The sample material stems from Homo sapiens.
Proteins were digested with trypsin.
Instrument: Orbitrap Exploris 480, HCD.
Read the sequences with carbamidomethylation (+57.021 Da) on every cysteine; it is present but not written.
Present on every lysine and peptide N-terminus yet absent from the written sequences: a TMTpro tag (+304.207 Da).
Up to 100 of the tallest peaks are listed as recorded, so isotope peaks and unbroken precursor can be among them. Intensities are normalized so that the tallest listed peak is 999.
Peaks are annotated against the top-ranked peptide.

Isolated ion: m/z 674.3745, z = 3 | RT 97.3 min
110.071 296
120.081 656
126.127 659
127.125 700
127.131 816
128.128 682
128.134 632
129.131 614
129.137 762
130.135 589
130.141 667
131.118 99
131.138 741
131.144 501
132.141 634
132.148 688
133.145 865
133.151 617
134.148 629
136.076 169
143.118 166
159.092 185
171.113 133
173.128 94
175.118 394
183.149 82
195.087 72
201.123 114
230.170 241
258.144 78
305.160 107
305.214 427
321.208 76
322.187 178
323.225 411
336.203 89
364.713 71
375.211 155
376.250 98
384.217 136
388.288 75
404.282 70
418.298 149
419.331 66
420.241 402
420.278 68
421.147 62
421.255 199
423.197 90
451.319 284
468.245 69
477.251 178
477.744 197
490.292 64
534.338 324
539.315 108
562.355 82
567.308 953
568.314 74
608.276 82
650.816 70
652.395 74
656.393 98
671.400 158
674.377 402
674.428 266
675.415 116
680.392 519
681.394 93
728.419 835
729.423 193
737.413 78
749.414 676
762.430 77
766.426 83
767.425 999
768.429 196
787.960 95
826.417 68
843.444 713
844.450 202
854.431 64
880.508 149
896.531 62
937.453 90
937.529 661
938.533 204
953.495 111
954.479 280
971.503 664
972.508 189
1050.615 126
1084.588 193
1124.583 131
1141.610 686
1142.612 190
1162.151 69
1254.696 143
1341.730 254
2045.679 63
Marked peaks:
ion	m/z
y1	175.12
y2	322.19
y3	421.26
y4	534.34
y5	671.40
y5++	336.20
y6	728.42
y6++	364.71
y7	843.44
y8	971.50
y9	1084.59
y10	1141.61
y11	1254.70
y12	1341.73
b1	420.24
b2	567.31
b3	680.39
b4	767.43
b5	880.51
b6	937.53
b7	1050.62
y2-NH3	305.16
y7-NH3	826.42
y8-H2O	953.50
y8-NH3	954.48
y8-H2O++	477.25
y8-NH3++	477.74
y10-NH3	1124.58
b4-H2O	749.41
a2	539.32
a3	652.40
precursor+++	674.38
internal LG-CO	143.12
internal LG	171.11
internal IS-CO	173.13
internal GH	195.09
internal IS	201.12
internal SLG	258.14
internal DGHL	423.20
Imm-H	110.07
Imm-F	120.08
whole tag	305.21
tag reporter	126.13
tag reporter	127.13
tag reporter	127.13
tag reporter	128.13
tag reporter	128.13
tag reporter	129.13
tag reporter	129.14
tag reporter	130.14
tag reporter	130.14
tag reporter	131.14
tag reporter	131.14
tag reporter	132.14
tag reporter	132.15
tag reporter	133.15
tag reporter	133.15
tag reporter	134.15
b2 iso1	568.31
b3 iso1	681.39
y6 iso1	729.42
b4 iso1	768.43
y7 iso1	844.45
b6 iso1	938.53
y8 iso1	972.51
y10 iso1	1142.61
Match: DFISLGLQDGHLVFR
Probability: 0.99
Alternative assignments: n/a
Modifications: only the fixed ones
Molecular formula: C87[13C]7H146N22[15N]2O25
Calculated mass: 2020.1067 Da
Intensity explained: 86%
Bonds covered: 14 of 14
Taxon: Homo sapiens
Observed mass: 2020.102 Da